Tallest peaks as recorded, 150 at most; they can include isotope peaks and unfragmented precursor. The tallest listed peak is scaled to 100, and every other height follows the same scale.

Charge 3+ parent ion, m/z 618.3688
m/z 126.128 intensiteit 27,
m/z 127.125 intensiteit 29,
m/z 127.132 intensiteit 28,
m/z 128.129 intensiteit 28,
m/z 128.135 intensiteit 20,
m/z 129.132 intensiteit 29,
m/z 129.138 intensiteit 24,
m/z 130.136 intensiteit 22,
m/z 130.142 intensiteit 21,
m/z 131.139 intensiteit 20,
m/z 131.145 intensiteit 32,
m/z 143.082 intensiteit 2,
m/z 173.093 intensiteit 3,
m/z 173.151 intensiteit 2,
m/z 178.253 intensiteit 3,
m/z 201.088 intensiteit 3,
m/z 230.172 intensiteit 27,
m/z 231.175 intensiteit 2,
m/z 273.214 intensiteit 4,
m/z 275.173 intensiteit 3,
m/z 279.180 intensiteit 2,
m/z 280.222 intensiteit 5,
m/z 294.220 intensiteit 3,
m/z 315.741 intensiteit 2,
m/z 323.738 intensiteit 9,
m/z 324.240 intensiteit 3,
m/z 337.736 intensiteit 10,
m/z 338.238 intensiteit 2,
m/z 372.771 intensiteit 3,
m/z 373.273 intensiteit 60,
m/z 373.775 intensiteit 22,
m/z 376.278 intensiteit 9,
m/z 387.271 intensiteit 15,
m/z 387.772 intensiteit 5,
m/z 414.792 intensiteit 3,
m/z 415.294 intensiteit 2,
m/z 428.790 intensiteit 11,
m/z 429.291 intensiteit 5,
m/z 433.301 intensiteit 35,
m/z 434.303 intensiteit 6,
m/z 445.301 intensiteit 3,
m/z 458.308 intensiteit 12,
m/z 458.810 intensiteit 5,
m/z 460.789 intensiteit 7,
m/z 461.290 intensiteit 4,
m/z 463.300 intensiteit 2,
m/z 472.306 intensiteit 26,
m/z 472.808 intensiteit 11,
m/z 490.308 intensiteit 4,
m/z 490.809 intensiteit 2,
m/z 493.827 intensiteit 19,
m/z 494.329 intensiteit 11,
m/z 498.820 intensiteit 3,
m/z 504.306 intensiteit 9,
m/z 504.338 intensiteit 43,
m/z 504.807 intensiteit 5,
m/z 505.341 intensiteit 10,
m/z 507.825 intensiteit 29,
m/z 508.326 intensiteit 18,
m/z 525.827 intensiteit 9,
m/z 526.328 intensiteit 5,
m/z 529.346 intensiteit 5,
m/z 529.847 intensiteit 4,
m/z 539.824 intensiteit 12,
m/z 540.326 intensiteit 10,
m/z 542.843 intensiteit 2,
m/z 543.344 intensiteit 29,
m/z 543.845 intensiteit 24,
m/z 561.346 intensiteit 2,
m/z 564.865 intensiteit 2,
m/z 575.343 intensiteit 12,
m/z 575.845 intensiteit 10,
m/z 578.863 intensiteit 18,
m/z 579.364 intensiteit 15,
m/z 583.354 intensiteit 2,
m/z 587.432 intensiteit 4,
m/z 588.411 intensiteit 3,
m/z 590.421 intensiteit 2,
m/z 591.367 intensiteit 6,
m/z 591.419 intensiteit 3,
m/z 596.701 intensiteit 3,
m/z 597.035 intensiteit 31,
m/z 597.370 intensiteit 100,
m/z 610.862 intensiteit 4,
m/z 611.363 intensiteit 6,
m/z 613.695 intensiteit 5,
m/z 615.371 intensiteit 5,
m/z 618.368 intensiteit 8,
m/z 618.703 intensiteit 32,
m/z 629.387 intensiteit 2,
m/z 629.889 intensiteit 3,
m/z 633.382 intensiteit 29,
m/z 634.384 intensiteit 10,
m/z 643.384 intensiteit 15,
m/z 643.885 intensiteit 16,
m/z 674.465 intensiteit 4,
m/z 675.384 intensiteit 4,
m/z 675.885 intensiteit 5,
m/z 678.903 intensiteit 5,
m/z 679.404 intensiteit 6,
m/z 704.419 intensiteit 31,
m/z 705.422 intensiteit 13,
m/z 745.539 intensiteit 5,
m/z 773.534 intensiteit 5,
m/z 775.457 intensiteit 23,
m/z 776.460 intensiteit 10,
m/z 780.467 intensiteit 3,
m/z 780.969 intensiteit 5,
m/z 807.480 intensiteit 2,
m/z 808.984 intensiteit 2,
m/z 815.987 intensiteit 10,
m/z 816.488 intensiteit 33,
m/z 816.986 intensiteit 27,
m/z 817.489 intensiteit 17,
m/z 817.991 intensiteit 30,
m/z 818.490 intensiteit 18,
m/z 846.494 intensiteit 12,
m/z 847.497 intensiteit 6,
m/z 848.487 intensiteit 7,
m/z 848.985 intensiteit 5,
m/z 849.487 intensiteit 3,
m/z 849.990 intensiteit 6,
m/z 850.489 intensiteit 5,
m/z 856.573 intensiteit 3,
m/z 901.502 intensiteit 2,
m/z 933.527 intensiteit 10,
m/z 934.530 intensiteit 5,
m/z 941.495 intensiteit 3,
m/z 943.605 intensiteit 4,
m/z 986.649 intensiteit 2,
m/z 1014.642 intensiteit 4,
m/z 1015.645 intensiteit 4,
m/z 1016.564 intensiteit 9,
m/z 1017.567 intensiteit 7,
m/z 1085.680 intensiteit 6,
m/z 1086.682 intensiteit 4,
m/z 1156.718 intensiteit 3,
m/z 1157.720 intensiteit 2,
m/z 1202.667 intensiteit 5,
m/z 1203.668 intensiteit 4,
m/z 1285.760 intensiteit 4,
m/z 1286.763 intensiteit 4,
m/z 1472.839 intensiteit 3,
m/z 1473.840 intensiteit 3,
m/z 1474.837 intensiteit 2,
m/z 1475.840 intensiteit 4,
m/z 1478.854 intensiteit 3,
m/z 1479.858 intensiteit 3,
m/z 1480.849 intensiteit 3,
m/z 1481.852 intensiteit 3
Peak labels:
mz,ion
376.278,y1
433.301,y2
504.338,y3
633.382,y4
704.419,y5
775.457,y6
846.494,y7
933.527,y8
587.432,b1
294.220,b1++
674.465,b2
337.736,b2++
773.534,b3
387.271,b3++
460.789,b4++
504.306,b5++
539.824,b6++
575.343,b7++
610.862,b8++
675.384,b9++
615.371,y4-H2O
1016.564,y9-CH4SO
1202.667,y11-CH4SO
856.573,b4-CH4SO
943.605,b5-CH4SO
1014.642,b6-CH4SO
1085.680,b7-CH4SO
1156.718,b8-CH4SO
1285.760,b9-CH4SO
745.539,a3
597.035,prec-CH4SO+++
618.368,prec+++
230.172,intact tag
126.128,reporter ion
127.125,reporter ion
127.132,reporter ion
128.129,reporter ion
128.135,reporter ion
129.132,reporter ion
129.138,reporter ion
130.136,reporter ion
130.142,reporter ion
131.139,reporter ion
131.145,reporter ion
231.175,intact tag iso1
338.238,b2++ iso1
387.772,b3++ iso1
434.303,y2 iso1
461.290,b4++ iso1
504.807,b5++ iso1
505.341,y3 iso1
540.326,b6++ iso1
575.845,b7++ iso1
611.363,b8++ iso1
634.384,y4 iso1
675.885,b9++ iso1
705.422,y5 iso1
776.460,y6 iso1
847.497,y7 iso1
934.530,y8 iso1
1015.645,b6-CH4SO iso1
1017.567,y9-CH4SO iso1
1086.682,b7-CH4SO iso1
1157.720,b8-CH4SO iso1
1203.668,y11-CH4SO iso1
1286.763,b9-CH4SO iso1
Plausible peptides:
1. (tmt)-K(tmt)SVM(ox)SAAAEAGK(tmt)	99%
Modifications: a TMT 6/10/11-plex tag on the N-terminus, a TMT 6/10/11-plex tag on K1, oxidation on M4 and a TMT 6/10/11-plex tag on K12
Error: +8.0 ppm
Intensity explained: 50%
Bonds covered: 11 of 11
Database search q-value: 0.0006
Source protein: Basic membrane lipoprotein (Dhaf_2259, B8FSS9)
Location: 253-264
Taxon: Desulfitobacterium hafniense

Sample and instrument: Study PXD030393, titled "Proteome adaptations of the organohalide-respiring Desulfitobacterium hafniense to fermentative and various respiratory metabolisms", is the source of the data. The sample was obtained from Desulfitobacterium hafniense DCB-2. Sample details: strain: DCB-2; material: cells; extract: OFF-Gel peptide fraction; fraction: 11. Proteins were digested with trypsin. Acquisition details: instrument Orbitrap Fusion Lumos, fragmentation HCD.